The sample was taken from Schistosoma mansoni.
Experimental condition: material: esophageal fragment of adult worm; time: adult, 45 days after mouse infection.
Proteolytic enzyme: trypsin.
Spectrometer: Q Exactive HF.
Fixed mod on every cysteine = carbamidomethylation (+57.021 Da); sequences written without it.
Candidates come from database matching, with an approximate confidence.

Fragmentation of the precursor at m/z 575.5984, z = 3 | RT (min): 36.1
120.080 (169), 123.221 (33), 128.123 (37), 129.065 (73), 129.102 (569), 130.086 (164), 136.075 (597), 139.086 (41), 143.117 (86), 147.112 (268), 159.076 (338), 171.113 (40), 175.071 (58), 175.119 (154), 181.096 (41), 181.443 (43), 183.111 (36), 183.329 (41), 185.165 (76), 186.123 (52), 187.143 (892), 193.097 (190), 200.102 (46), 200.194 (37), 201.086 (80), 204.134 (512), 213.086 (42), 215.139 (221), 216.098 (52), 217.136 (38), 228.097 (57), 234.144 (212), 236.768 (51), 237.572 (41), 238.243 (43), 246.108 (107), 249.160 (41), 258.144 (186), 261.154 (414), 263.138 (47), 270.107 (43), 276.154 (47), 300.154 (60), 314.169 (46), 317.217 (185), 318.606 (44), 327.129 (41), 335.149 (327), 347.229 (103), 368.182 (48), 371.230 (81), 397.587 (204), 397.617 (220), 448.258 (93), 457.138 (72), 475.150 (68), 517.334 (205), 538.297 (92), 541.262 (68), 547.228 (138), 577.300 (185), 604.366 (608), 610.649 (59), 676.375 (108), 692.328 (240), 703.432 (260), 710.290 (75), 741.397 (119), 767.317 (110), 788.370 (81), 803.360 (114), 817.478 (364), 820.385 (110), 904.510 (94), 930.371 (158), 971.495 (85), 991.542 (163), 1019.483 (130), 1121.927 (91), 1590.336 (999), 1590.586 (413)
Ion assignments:
  187.143 a2
  129.102 y1-H2O
  204.134 y2
  147.112 y1
  692.328 y6
  215.139 b2
  577.300 y5
  317.217 y3
  130.086 y1-NH3
  1019.483 y9
  803.360 y7-NH3
  820.385 y7
  448.258 y4
  541.262 b5-H2O
  186.123 y2-H2O
Top candidate: TLQSEM[Oxidation]AQQDEMIGK
How sure: almost certain, 99%
PTMs: oxidation on M6; Molecular formula: C69H117N19O28S2; Calculated mass: 1723.7757 Da; Precursor error: -1.3 ppm; Intensity explained: 29%; Bond coverage: 9 of 14; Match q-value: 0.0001; Order not fixed by the main ion series: T1-L2, Q3-M6, A7-Q8
Apparently also in the isolation window: SASSNVSGILSK (2+), giving b2 159.076, y2 234.144, b3 246.108, y3 347.229, y5 517.334, y6 604.366, y7 703.432, y8 817.478, y9 904.510, y10 991.542